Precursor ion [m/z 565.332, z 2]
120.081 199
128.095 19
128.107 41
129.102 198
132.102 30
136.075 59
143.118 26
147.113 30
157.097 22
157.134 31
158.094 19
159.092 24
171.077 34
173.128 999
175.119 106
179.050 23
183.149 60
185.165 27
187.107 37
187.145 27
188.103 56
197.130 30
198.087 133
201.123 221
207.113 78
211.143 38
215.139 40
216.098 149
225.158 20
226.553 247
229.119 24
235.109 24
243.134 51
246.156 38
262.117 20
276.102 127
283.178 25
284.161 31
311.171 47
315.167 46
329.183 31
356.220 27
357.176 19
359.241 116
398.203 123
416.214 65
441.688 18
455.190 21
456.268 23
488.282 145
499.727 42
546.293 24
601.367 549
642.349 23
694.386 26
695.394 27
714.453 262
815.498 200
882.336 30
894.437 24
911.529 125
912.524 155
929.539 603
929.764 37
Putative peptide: SINTILELAR
Posterior probability: 99%
Could also be: none close
Calculated mass: 1128.6503 Da; Share of listed intensity explained: 71%; Backbone bonds with an ion: 8 of 9; Neutral mass: 1128.649 Da; Stretches of unproven order: S1-I2
Peak annotations: {"175.119": "y1", "246.156": "y2", "359.241": "y3", "488.282": "y4", "601.367": "y5", "714.453": "y6", "815.498": "y7", "929.539": "y8", "201.123": "b2", "315.167": "b3", "416.214": "b4", "158.094": "y1-17", "911.529": "y8-18", "912.524": "y8-17", "456.268": "y8-18^2", "398.203": "b4-18", "173.128": "a2", "187.145": "int(TI-28)", "188.103": "int(NT-28)", "197.130": "int(TI-18)", "198.087": "int(NT-18)", "215.139": "int(TI)", "216.098": "int(NT)", "243.134": "int(LE)", "311.171": "int(INT-18)", "329.183": "int(INT)", "356.220": "int(ILE)"}

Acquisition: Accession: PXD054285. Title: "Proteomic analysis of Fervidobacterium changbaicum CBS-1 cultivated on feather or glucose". Organism of origin: Fervidobacterium changbaicum. Conditions of this sample: strain: CBS-1; genome: CP026721. Proteolytic enzyme: trypsin. Acquisition was done on Orbitrap Exploris 480.